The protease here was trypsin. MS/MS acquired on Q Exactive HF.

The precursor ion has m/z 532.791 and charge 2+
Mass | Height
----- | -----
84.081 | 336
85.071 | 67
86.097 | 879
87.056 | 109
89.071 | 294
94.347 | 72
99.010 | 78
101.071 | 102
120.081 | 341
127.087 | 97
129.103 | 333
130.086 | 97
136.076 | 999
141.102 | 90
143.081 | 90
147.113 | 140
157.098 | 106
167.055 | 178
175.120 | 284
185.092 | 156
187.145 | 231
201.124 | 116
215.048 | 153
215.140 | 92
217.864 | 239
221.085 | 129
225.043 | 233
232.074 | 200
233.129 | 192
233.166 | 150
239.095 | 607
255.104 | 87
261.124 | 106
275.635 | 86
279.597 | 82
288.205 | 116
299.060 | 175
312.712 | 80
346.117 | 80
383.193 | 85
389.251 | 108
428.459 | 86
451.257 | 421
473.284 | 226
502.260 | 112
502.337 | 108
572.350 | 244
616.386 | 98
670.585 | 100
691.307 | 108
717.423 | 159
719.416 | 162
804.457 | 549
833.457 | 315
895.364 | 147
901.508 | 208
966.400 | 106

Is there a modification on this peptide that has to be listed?
No modifications to list.

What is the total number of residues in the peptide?
9 residues.

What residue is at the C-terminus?
Arginine, i.e. R.

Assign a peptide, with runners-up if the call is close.
YPSTNITLR (confident, 99%)

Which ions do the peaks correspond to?
136.08: imm Y
86.10: imm L/I
804.46: y7
451.26: y8²⁺
175.12: y1
901.51: y8
233.13: a2
717.42: y6
288.21: y2
87.06: imm N
389.25: y3
502.34: y4
261.12: b2
616.39: y5

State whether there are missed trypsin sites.
No, none.

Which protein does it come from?
formate C-acetyltransferase (CAUS1442_LOCUS8662, A0A7R9WVP8), residues 839 to 847.

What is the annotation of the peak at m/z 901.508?
At m/z 901.508: y8, corresponding to the last 8 residues (PSTNITLR), charge 1+.

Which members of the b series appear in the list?
b2.